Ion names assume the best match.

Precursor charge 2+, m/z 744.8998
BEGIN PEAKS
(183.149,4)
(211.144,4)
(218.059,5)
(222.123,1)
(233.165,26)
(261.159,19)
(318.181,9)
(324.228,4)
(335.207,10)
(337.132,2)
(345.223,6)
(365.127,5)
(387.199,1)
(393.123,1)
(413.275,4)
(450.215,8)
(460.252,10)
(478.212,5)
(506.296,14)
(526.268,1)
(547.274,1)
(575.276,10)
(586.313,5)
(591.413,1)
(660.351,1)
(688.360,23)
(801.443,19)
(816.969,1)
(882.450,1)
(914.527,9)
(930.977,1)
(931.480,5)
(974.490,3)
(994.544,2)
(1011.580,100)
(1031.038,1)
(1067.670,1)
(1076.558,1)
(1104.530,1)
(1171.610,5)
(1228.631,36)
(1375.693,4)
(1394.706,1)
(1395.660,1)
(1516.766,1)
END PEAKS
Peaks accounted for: 345.223 [y3] | 460.252 [y4] | 575.276 [y5] | 1011.580 [y9] | 506.296 [y9^2+] | 1171.610 [y10] | 586.313 [y10^2+] | 1228.631 [y11] | 1375.693 [y12] | 261.159 [b2] | 318.181 [b3] | 478.212 [b4] | 801.443 [b7] | 914.527 [b8] | 994.544 [y9-17] | 233.165 [a2] | 450.215 [a4] | 183.149 [internal PL-28] | 211.144 [internal PL] | 218.059 [internal GC[Carbamidomethyl]] | 324.228 [internal PLL] | 365.127 [internal FGC[Carbamidomethyl]]
Interpretation: LFGC[Carbamidomethyl]PLLLDDVAR
P(correct): 0.99
Runners-up: none in contention
Modified residues: carbamidomethylation on C4
Chemical formula: C67H109N17O19S
Error: +3.0 ppm
Bonds covered: 8 of 12
Protein: Phosphoribosylformylglycinamidine synthase (PFAS, O15067)
Residues: 63-75
Taxon: Homo sapiens
Order taken from the database: P5-L7, V11-R13

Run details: Organism: Homo sapiens. Sample details: material: cell lysate tryptic digest; method: 1D RP UHPLC-MS/MS, 240 min gradient. Ions fragmented via HCD.